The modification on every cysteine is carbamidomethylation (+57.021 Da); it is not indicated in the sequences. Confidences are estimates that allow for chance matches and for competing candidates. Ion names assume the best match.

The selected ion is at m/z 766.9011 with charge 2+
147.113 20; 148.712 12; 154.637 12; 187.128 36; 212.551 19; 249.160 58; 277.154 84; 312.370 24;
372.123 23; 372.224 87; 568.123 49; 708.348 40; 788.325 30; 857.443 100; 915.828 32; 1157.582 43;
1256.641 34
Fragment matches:
147.11	y1 +K
372.22	y3 +PQ
857.44	y8
1157.58	y11 +SNV
1256.64	y12 +V
277.15	b2 +IY
249.16	a2
Peptide candidates: {"IYVSNVGAELDPQK": "highly likely, 90%"}
Theoretical neutral mass: 1531.7882 Da
Precursor mass error: -0.4 ppm
Bond coverage: 5 of 13
Taxon: Arabidopsis thaliana
Observed mass: 1531.788 Da
Order taken from the database: I1-Y2, S4-V6, G7-D11, P12-Q13

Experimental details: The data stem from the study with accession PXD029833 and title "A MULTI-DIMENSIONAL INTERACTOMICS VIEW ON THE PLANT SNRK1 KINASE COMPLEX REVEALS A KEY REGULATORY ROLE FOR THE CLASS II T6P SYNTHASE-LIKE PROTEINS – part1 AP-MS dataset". In terms of species, the sample is from Arabidopsis thaliana. The proteins underwent trypsin digestion.